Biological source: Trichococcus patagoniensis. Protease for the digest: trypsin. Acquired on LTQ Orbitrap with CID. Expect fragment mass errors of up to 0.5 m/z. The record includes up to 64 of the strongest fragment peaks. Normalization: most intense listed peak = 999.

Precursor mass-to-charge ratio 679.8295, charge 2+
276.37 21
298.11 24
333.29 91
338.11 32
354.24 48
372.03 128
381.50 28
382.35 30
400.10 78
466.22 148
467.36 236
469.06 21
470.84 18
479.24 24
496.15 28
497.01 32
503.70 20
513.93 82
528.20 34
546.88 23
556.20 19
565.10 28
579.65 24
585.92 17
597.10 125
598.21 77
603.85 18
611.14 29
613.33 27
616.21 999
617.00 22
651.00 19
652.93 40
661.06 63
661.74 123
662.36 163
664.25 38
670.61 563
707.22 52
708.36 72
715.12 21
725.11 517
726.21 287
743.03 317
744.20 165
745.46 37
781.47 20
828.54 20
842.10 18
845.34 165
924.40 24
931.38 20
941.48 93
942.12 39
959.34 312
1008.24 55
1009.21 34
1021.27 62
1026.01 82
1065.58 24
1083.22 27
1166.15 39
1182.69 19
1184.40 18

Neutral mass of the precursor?
The m/z less the proton mass (1.00728), all multiplied by 2, is 1357.644 Da.

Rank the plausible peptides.
GGDGINTQPWGTR
Estimated probability: 99%

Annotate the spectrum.
333.29 = y3, 372.03 = a5, 400.10 = b5, 496.15 = b6-H2O, 497.01 = b6-NH3, 513.93 = b6, 597.10 = b7-H2O, 616.21 = y5, 670.61 = precursor-H2O++, 725.11 = b8-H2O, 743.03 = b8, 845.34 = y7, 941.48 = y8-H2O, 959.34 = y8, 1008.24 = b10-H2O, 1083.22 = b11, 1184.40 = b12

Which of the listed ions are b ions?
b5, b6, b8, b11 and b12.

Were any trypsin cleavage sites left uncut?
There are none.

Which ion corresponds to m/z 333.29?
The peak at m/z 333.29 is the ion y3, which here means the last 3 residues (GTR), charge 1+.

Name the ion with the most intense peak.
The m/z 616.21 peak is y5, meaning the last 5 residues (PWGTR), charge 1+.